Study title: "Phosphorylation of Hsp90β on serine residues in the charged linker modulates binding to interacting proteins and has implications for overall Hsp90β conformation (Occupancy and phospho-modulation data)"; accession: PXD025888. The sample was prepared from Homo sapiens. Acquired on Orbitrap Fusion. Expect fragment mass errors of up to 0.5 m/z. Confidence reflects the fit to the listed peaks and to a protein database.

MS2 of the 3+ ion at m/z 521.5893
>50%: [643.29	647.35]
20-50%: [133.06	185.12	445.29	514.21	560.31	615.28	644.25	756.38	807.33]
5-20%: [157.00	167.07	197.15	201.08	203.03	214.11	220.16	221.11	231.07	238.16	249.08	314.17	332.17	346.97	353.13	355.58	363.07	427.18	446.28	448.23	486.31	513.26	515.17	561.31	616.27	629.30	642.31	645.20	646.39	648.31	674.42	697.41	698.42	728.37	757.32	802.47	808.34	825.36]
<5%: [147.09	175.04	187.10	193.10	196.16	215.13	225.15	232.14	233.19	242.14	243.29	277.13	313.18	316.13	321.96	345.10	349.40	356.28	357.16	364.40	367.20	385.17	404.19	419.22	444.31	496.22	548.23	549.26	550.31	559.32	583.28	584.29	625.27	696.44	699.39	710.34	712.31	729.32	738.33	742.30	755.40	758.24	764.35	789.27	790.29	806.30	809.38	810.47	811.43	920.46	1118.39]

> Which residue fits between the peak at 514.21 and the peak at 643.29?
The match is glutamate (E): gap 129.08, residue mass 129.04.

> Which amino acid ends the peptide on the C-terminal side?
R, arginine.

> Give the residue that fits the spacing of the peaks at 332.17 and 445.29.
Delta = 113.12; match: leucine or isoleucine (L/I) (residue mass 113.08).

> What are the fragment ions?
- y1, 185.12
- b2-H2O, 220.16
- b2-NH3, 221.11
- b2, 238.16
- y2-H2O, 314.17
- y2, 332.17
- b3-H2O, 367.20
- b3, 385.17
- y6^2, 404.19
- y3, 445.29
- y3 13C, 446.28
- a4, 486.31
- b4-H2O, 496.22
- b4, 514.21
- b4 13C, 515.17
- y4, 560.31
- a5, 615.28
- b5-H2O, 625.27
- y5-H2O, 629.30
- b5, 643.29
- b5 13C, 644.25
- y5, 647.35
- y5 13C, 648.31
- b6, 756.38
- b6 13C, 757.32
- y6, 807.33
- y6 13C, 808.34
- y7, 920.46
- b9, 1118.39

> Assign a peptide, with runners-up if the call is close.
AR(+10)FEELC(cam)SDLFR(+10)
Probability correct: 99%

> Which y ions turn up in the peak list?
y1, y2, y3, y4, y5, y6 and y7.